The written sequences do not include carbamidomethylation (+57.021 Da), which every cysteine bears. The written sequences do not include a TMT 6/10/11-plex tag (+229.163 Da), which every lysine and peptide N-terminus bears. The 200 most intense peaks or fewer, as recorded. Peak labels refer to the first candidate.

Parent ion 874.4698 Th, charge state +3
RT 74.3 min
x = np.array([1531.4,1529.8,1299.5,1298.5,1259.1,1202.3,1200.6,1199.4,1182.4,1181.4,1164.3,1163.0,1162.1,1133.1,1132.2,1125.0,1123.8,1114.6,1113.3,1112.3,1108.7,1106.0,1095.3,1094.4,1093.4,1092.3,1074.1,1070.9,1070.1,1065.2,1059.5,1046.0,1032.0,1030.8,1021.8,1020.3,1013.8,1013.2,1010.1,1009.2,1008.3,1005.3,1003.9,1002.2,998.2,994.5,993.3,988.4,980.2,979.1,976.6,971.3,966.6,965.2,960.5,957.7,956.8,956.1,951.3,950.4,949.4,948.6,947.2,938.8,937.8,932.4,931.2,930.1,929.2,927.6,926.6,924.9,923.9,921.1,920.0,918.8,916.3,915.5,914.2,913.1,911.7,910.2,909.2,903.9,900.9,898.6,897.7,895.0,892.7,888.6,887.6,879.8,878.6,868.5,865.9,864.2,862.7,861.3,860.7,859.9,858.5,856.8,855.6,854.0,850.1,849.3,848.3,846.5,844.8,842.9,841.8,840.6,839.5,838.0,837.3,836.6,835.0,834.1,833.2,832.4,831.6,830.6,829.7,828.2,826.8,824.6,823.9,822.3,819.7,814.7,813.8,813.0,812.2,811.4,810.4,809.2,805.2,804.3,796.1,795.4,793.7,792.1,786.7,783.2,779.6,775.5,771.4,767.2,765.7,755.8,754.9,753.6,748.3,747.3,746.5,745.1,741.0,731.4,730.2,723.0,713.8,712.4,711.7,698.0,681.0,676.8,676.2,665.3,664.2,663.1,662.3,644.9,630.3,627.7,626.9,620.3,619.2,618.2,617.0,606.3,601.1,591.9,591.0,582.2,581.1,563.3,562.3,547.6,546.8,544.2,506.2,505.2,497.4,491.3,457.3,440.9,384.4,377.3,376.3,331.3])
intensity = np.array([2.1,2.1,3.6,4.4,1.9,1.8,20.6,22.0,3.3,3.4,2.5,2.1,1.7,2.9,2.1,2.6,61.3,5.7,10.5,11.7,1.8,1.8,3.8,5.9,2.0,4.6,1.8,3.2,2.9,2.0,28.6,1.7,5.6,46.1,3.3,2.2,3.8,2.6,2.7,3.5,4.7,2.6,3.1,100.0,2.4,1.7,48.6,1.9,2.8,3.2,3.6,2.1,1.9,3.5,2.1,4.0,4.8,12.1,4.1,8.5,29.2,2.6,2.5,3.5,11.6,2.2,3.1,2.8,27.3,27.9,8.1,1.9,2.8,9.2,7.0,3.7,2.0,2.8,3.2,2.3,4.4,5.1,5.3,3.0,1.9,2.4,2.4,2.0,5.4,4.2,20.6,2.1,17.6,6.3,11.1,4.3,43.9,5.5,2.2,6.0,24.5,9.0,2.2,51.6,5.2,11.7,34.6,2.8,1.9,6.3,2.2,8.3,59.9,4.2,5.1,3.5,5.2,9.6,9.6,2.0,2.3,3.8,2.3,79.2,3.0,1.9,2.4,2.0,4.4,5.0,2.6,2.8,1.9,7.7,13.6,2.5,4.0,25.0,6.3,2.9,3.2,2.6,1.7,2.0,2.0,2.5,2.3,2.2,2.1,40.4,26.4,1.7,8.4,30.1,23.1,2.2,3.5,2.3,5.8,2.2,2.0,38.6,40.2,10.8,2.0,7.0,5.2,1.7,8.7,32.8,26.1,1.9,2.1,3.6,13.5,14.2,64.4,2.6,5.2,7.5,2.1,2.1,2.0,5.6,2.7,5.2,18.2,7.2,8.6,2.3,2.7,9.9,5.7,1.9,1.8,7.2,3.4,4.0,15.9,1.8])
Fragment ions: 376.3 y(1) +K, 505.2 y(2) +E, 562.3 y(3) +G, 619.2 y(4) +G, 747.3 y(5) +Q, 848.3 y(6) +T, 949.4 y(7) +T, 1199.4 y(9) +SY, 1298.5 y(10) +V, 630.3 b(4), 546.8 b(8)²⁺, 626.9 b(9)²⁺ +C, 662.3 b(10)²⁺ +A, 711.7 b(11)²⁺ +V, 755.8 b(12)²⁺ +S, 887.6 b(14)²⁺ +YT, 937.8 b(15)²⁺ +T, 1002.2 b(16)²⁺ +Q, 1030.8 b(17)²⁺ +G, 1059.5 b(18)²⁺ +G, 1123.8 b(19)²⁺ +E, 544.2 y(3)-H2O, 746.5 b(12)-H2O²⁺, 878.6 b(14)-H2O²⁺, 377.3 y(1) M+1, 506.2 y(2) M+1, 563.3 y(3) M+1, 620.3 y(4) M+1, 748.3 y(5) M+1, 849.3 y(6) M+1, 950.4 y(7) M+1, 1200.6 y(9) M+1, 1299.5 y(10) M+1
Proposed sequence: EIGTHILVCAVSYTTQGGEK
Chance of being right: 99%
Elemental formula: C109[13C]8H191N27[15N]2O36S
Calculated mass: 2620.3936 Da
Precursor error: -2.3 ppm
Bonds covered: 13 of 19
From protein: Trafficking protein particle complex subunit 13 (Trappc13, Q3TIR1)
Residues: 138-157
Protein's organism: Mus musculus
Measured neutral mass: 2620.388 Da
Order not fixed by the main ion series: E1-T4, H5-V8

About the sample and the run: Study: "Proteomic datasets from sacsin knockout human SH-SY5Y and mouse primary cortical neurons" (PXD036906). Sample: Mus musculus. Enzymatic digestion was performed using trypsin. Ion dissociation was performed by CID. Fragments were measured at unit resolution, so match them within 0.5 m/z.